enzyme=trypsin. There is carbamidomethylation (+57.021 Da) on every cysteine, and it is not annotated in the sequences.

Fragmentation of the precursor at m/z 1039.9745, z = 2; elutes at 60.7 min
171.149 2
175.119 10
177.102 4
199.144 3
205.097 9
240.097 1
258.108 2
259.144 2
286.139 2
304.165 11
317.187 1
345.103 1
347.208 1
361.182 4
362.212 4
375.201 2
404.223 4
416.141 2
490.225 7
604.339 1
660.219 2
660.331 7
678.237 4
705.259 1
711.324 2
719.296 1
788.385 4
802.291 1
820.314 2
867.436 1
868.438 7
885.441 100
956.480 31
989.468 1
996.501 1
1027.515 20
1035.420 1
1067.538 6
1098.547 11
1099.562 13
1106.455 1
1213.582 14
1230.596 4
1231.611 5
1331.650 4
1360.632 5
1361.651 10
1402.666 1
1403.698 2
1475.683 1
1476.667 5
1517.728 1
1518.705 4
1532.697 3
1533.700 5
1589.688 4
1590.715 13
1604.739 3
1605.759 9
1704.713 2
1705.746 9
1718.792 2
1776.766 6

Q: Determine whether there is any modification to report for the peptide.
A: No modifications to list.

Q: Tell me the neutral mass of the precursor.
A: Applying (m/z − 1.00728) × 2 yields 2077.934 Da.

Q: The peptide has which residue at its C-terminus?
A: Arginine, i.e. R.

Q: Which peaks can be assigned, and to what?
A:
mz,ion
175.119,y1
361.182,y3
660.331,y6
788.385,y8
885.441,y9
956.480,y10
1027.515,y11
1098.547,y12
1213.582,y13
1360.632,y14
1475.683,y15
1532.697,y16
205.097,b2
304.165,b3
375.201,b4
490.225,b5
719.296,b8
867.436,y9-H2O
177.102,a2
347.208,a4
258.108,internal-DAA
286.139,internal-VAD
345.103,internal-DGGD
1533.700,y16 isotope

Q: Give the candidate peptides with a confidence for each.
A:
- GFVADGGDFDAAAPGAGIEADR | almost certain, 99%